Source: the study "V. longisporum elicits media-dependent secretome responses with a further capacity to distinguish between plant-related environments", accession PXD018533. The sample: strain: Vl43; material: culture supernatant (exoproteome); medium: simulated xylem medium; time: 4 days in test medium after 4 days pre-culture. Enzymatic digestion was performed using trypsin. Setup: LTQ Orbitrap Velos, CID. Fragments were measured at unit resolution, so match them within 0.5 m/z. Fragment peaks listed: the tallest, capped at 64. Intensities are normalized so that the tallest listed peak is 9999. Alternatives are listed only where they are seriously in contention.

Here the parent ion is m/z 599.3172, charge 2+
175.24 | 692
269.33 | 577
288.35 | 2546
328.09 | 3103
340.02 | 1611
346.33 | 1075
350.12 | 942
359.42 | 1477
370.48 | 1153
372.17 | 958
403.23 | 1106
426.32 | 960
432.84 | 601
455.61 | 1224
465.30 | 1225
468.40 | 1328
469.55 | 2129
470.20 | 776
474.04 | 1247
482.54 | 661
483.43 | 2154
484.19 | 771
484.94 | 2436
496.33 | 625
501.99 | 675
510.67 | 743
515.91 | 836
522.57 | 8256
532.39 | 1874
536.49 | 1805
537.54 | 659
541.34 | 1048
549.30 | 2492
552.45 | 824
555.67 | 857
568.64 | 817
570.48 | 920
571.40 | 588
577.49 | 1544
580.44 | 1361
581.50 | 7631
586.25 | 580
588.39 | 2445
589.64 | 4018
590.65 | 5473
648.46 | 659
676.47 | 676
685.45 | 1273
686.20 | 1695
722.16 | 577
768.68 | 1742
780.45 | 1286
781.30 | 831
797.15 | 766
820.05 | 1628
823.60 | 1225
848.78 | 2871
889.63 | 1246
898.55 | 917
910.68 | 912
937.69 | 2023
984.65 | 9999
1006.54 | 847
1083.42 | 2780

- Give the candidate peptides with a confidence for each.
  VNADLYYALR 99%

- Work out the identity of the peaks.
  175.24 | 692 [y1]
269.33 | 577 [unknown]
288.35 | 2546 [y2]
328.09 | 3103 [unknown]
340.02 | 1611 [unknown]
346.33 | 1075 [unknown]
350.12 | 942 [unknown]
359.42 | 1477 [y3]
370.48 | 1153 [unknown]
372.17 | 958 [a4]
403.23 | 1106 [unknown]
426.32 | 960 [unknown]
432.84 | 601 [unknown]
455.61 | 1224 [unknown]
465.30 | 1225 [unknown]
468.40 | 1328 [unknown]
469.55 | 2129 [unknown]
470.20 | 776 [unknown]
474.04 | 1247 [unknown]
482.54 | 661 [unknown]
483.43 | 2154 [unknown]
484.19 | 771 [unknown]
484.94 | 2436 [unknown]
496.33 | 625 [b5-17]
501.99 | 675 [unknown]
510.67 | 743 [unknown]
515.91 | 836 [unknown]
522.57 | 8256 [y4]
532.39 | 1874 [unknown]
536.49 | 1805 [unknown]
537.54 | 659 [unknown]
541.34 | 1048 [unknown]
549.30 | 2492 [unknown]
552.45 | 824 [unknown]
555.67 | 857 [unknown]
568.64 | 817 [unknown]
570.48 | 920 [unknown]
571.40 | 588 [unknown]
577.49 | 1544 [unknown]
580.44 | 1361 [unknown]
581.50 | 7631 [unknown]
586.25 | 580 [unknown]
588.39 | 2445 [unknown]
589.64 | 4018 [unknown]
590.65 | 5473 [parent-18^2]
648.46 | 659 [a6]
676.47 | 676 [b6]
685.45 | 1273 [y5]
686.20 | 1695 [unknown]
722.16 | 577 [unknown]
768.68 | 1742 [unknown]
780.45 | 1286 [unknown]
781.30 | 831 [unknown]
797.15 | 766 [unknown]
820.05 | 1628 [unknown]
823.60 | 1225 [unknown]
848.78 | 2871 [unknown]
889.63 | 1246 [unknown]
898.55 | 917 [unknown]
910.68 | 912 [b8]
937.69 | 2023 [unknown]
984.65 | 9999 [y8]
1006.54 | 847 [b9-17]
1083.42 | 2780 [unknown]

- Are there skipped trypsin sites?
  It has none.

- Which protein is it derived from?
  FAD-binding PCMH-type domain-containing protein (BN1723_005937, A0A0G4NBV8), residues 314 to 323; the same sequence is also encoded elsewhere (other genes: 1).

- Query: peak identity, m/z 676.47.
  The peak at m/z 676.47 is the ion b6, which here means the first 6 residues (VNADLY), charge 1+.